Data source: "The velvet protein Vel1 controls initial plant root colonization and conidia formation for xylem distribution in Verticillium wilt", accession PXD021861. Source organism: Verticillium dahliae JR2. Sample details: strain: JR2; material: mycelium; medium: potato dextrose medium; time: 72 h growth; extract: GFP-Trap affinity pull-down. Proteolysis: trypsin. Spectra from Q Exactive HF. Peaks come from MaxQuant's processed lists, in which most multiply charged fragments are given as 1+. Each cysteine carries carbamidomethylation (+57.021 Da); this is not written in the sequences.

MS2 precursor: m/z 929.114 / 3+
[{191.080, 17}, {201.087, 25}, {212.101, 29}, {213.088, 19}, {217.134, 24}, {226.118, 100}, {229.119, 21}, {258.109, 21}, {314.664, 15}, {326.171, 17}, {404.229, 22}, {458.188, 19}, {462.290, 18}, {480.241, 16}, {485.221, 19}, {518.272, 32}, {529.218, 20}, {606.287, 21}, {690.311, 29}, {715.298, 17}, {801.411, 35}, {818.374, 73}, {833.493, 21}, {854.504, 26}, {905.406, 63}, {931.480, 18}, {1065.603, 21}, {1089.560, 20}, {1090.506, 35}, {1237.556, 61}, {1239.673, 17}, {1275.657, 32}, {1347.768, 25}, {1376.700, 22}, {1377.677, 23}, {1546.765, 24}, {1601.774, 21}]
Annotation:
- 462.290: y4
- 1089.560: y9
- 1275.657: y10
- 1376.700: y11
- 801.411: y13++
- 201.087: b2
- 458.188: b5
- 529.218: b6
- 715.298: b8
- 258.109: int(ADA)
Interpretation: AEADAAADAAEPTPQTWEQELQTLTK
Posterior probability: 90%
Mods: none | Formula: C119H185N31O46 | Backbone bonds with an ion: 9 of 25 | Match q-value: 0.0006 | Measured neutral mass: 2784.320 Da | Order not fixed by the main ion series: A1-E2, A3-A5, A7-D8, A9-T13, P14-Q15, E18-Q22, T23-K26